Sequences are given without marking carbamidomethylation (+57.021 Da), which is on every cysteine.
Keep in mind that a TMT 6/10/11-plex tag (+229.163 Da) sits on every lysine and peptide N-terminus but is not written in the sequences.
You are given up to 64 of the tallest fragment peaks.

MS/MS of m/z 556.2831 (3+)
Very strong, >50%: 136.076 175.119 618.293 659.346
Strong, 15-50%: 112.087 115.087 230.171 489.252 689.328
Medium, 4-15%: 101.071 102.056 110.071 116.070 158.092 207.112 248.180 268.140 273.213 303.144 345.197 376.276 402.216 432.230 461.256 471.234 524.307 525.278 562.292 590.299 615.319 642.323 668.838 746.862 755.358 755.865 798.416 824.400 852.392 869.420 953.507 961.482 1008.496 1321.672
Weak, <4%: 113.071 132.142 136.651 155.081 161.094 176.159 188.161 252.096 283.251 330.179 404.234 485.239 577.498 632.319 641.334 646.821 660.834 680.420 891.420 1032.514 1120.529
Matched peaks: {"y_1 +R": 175.12, "y_5": 562.29, "y_6 +P": 659.35, "y_6++": 330.18, "y_9++ +AYR": 525.28, "b_1 +D": 345.20, "b_2 +G": 402.22, "b_3 +S": 489.25, "b_4 +E": 618.29, "b_5 +A": 689.33, "b_6 +Y": 852.39, "b_7 +R": 1008.50, "b_10++ +PGT": 632.32, "b_12++ +TQ": 746.86, "y_1-NH3": 158.09, "y_6-H2O": 641.33, "y_6-NH3": 642.32, "y_7-NH3": 798.42, "y_8-NH3": 961.48, "y_9-NH3": 1032.51, "b_3-H2O": 471.23, "a_3": 461.26, "a_4": 590.30, "a_6": 824.40, "int(PG)": 155.08, "Q immonium": 101.07, "E immonium": 102.06, "R-NH3 immonium": 112.09, "Y immonium": 136.08, "tag ion": 230.17}
Assignment: DGSEAYRPGTTQR (very high, 99%)
PTMs: only the fixed ones
Elemental formula: C66[13C]4H112N21[15N]O25
Calculated mass: 1665.8274 Da
Error: +0.1 ppm
Bond coverage: 10 of 12
Source protein: Serine/threonine-protein kinase MARK1 (MARK1, Q9P0L2)
Location: 571-583
Organism: Homo sapiens
Residues the ladder does not order: G9-T10, T11-Q12

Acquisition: Sample from Homo sapiens. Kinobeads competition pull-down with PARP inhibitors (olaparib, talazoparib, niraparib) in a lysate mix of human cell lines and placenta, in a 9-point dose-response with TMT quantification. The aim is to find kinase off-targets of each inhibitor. Lysate mix (HEK293, K-562, placenta, HepG2) incubated with kinobeads and inhibitor dose series (30 uM start, 5-fold dilution); TMT labelled, no offline fractionation, Orbitrap LC-MS/MS. Experimental condition: material: lysate mix of HEK293, K-562, HepG2 cells and placenta; method: kinobeads pull-down, TMT labelled. Protease for the digest: trypsin.